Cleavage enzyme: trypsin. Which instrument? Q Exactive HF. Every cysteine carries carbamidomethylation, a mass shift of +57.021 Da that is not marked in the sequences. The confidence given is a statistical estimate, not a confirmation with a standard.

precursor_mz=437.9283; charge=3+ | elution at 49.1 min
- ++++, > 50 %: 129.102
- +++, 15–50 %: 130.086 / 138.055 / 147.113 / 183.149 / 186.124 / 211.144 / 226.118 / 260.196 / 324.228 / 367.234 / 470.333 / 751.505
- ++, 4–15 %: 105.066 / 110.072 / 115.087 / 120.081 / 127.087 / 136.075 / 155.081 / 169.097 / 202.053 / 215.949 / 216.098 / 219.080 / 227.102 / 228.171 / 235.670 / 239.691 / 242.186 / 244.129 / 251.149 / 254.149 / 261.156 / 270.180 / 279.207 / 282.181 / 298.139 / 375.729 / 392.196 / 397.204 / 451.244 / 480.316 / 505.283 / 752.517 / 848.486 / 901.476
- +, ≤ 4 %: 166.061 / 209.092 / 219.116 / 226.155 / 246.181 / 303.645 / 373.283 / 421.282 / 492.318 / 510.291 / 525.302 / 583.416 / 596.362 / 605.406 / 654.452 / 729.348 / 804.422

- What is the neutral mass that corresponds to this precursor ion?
  Neutral mass = 3 × (m/z − 1.00728) = 1310.763 Da.

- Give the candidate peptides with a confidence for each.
  AM[Oxidation]VDKPALPLLK
Conf.: 0.99

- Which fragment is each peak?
  129.10 (y1-H2O+) | 470.33 (y4+) | 147.11 (y1+) | 751.51 (y7+) | 130.09 (y1-NH3+) | 260.20 (y2+) | 324.23 (int. LPL) | 219.08 (b2+) | 155.08 (b2-CH4SO+) | 235.67 (y4++) | 282.18 (int. PAL) | 254.15 (b3-CH4SO+) | 242.19 (y2-H2O+) | 373.28 (y3+) | 654.45 (y6+) | 583.42 (y5+) | 492.32 (int. PALPL)
Looks chimeric with: VKPIIIGKPEAVIMNK (4+), giving 228.17 (b2+) | 261.16 (y2+) | 392.20 (y3+) | 505.28 (y4+) | 804.42 (y7+) | 901.48 (y8+)